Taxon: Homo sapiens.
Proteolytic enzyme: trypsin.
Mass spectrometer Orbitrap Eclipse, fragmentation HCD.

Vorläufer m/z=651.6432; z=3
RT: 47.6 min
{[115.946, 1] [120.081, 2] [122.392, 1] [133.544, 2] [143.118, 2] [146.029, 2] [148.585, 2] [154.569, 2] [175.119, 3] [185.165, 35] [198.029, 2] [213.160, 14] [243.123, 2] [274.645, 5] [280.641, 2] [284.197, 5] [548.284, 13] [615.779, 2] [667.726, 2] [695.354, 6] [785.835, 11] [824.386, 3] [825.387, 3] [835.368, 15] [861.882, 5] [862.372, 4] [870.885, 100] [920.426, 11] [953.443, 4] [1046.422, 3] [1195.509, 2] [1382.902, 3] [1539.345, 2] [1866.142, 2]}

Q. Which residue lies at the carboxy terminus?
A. The residue is arginine (R).

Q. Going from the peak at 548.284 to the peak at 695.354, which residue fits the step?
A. The spacing comes out at 147.070. That corresponds to phenylalanine (F), residue mass 147.068.

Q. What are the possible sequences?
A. LVAVC(cam)RDGEEEFPFER
Probability: 0.99

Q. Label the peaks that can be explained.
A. imm F 120.081, y1 175.119, a2 185.165, b2 213.160, y4++ 274.645, b3 284.197, y4 548.284, y5 695.354, y12++ 785.835, b14++ 825.387, y13++ 835.368, y14-H2O++ 861.882, y14-NH3++ 862.372, y14++ 870.885, y15++ 920.426, y7 953.443

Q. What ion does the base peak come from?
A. The m/z 870.885 peak is y14++, meaning the last 14 residues (AVCRDGEEEFPFER), charge 2+.

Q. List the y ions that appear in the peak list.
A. y1, y4, y5, y7, y12, y13, y14 and y15.